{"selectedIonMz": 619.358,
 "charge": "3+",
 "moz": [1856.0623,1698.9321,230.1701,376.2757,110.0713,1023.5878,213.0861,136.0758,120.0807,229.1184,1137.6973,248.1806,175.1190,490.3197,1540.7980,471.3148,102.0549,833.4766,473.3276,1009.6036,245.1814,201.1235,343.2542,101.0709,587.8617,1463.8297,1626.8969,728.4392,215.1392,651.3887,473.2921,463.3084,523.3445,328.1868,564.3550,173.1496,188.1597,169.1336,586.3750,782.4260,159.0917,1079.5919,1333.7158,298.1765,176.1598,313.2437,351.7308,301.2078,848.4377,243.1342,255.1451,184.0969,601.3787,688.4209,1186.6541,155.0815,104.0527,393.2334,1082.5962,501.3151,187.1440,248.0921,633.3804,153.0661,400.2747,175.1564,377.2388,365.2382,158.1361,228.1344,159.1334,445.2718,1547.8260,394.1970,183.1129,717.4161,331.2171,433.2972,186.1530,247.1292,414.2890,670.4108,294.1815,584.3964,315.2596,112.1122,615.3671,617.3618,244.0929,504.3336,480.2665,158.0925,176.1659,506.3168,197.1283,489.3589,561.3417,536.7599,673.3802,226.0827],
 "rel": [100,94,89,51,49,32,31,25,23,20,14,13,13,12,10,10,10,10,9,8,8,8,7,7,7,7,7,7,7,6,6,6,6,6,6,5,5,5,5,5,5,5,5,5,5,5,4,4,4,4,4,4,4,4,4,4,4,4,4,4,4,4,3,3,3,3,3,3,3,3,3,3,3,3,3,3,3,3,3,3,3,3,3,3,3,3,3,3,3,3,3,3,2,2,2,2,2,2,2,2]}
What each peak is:
- imm F, 120.0807
- imm Y, 136.0758
- tag ion, 230.1701
- a1, 365.2382
- y1, 376.2757
- b1, 393.2334
- b2, 480.2665
- y2-NH3, 506.3168
- y2, 523.3445
- y3, 670.4108
- y4, 833.4766
- b5, 1023.5878
- b6, 1186.6541
- b7, 1333.7158
- y8, 1463.8297
- precursor, 1856.0623
Top candidate: [TMT6plex]-YSAK[TMT6plex]DYFFK[TMT6plex]
Assignment confidence: very strong
Explained intensity: 39%
Bond coverage: 6 of 8
Precursor neutral mass: 1855.052 Da
Residues the ladder does not order: A3-D5

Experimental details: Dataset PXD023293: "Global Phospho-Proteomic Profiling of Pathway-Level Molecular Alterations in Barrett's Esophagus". The sample comes from Homo sapiens. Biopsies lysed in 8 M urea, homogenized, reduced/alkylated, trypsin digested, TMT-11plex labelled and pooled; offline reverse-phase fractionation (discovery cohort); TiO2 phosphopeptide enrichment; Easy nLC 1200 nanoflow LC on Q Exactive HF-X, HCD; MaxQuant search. The sample: material: esophageal biopsy; multiplexed: Barrett's esophagus, paired adjacent normal and non-Barrett's control biopsies. enzyme=trypsin. The instrument in this experiment was Q Exactive HF-X. Fragment peaks have been charge-reduced to 1+ wherever their charge could be determined.